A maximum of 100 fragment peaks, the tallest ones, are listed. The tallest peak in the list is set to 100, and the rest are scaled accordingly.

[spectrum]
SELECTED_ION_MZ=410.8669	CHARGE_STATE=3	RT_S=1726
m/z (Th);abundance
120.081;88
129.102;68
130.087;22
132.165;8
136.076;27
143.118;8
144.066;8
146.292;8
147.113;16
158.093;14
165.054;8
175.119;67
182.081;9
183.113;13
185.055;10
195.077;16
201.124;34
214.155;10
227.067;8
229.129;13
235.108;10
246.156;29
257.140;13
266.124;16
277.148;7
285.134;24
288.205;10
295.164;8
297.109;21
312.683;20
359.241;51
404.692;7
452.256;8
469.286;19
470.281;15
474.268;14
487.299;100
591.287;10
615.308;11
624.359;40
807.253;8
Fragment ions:
- 175.119: y1 +R
- 246.156: y2 +A
- 359.241: y3 +I
- 487.299: y4 +Q
- 624.359: y5 +H
- 312.683: y5^2
- 158.093: y1-NH3
- 229.129: y2-NH3
- 469.286: y4-H2O
- 257.140: int(FH-CO)
- 266.124: int(HQ)
- 285.134: int(FH)
- 120.081: immonium F
Match: TQDDFHQIAR
Posterior probability: 0.99
Calculated monoisotopic mass: 1229.5789 Da
Intensity explained: 55%
Backbone bonds with an ion: 5 of 9
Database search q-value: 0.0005
Neutral mass: 1229.579 Da
Termini: one end was not made by the enzyme
Order taken from the database: T1-F5

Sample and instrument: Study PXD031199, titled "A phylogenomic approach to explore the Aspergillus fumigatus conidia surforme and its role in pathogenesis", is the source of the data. Sample details: material: conidial surface peptides (trypsin shaving); medium: potato dextrose agar. Protein cleavage by trypsin. Instrument used: Q Exactive HF.